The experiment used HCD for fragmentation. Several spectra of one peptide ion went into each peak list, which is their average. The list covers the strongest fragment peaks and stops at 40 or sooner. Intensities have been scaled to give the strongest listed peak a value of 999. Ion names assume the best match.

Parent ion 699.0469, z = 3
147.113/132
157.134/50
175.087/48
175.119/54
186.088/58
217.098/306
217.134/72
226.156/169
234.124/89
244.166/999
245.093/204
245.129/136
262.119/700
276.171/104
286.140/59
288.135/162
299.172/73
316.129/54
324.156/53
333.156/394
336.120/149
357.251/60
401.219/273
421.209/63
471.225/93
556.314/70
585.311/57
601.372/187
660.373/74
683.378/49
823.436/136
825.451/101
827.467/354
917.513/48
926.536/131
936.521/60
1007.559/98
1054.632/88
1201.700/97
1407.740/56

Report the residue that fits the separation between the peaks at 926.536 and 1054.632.
A difference of 128.096 is observed; it matches lysine (K), residue mass 128.095.

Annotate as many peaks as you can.
147.113 is y1 +K; 244.166 is y2 +P; 357.251 is y3 +I; 601.372 is y5 +PF; 827.467 is y7 +PE; 926.536 is y8 +V; 1054.632 is y9 +K; 1201.700 is y10 +F; 825.451 is y14++; 917.513 is y16++ +AL; 262.119 is b2 +FN; 333.156 is b3 +A; 226.156 is y2-H2O; 245.093 is b2-NH3; 316.129 is b3-NH3; 234.124 is a2; 186.088 is int(NA); 217.134 is int(PF-CO); 245.129 is int(PF); 276.171 is int(FK); 286.140 is int(GDI); 299.172 is int(NAL); 324.156 is int(PEP); 336.120 is int(YGD); 471.225 is int(PEPF)

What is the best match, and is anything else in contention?
FNALYGDIFKVPEPFIPK (0.99)

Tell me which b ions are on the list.
b2 and b3.

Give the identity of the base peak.
m/z 244.166: y2, the last 2 residues (PK), charge 1+.